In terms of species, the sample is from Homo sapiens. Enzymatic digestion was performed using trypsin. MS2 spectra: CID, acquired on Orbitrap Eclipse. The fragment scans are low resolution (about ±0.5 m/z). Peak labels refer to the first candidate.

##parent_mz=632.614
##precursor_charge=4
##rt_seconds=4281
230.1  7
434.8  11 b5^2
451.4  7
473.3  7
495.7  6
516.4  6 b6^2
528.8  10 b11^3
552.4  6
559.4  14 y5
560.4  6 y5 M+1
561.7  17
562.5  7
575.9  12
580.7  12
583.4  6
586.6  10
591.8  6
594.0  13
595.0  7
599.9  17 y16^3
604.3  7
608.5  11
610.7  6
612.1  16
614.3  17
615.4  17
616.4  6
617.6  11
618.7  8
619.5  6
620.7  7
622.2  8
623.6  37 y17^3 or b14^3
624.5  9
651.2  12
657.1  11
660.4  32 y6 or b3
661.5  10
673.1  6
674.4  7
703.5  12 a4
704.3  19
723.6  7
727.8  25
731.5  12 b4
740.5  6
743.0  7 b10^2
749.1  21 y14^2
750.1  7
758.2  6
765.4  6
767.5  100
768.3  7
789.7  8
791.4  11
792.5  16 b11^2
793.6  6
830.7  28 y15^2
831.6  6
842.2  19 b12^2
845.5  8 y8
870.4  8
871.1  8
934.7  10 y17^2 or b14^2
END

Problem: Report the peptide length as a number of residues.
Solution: Peptide length = 20 residues.

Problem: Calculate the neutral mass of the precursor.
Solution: 2526.427 Da, which is the difference m/z − 1.00728 multiplied by 4.

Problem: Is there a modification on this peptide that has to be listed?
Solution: Yes. Modification(s): a TMTpro tag on the N-terminus.

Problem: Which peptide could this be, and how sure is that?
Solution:
1. [+304.2071]-LLEAHYARPEVVGQTSALLR (0.99)

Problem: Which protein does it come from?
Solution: Retinol-binding protein 3 (RBP3, P10745), residues 646 to 665.

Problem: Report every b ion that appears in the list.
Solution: b4, b5, b6, b10, b11 and b12.

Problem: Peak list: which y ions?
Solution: y5, y8, y14, y15 and y16.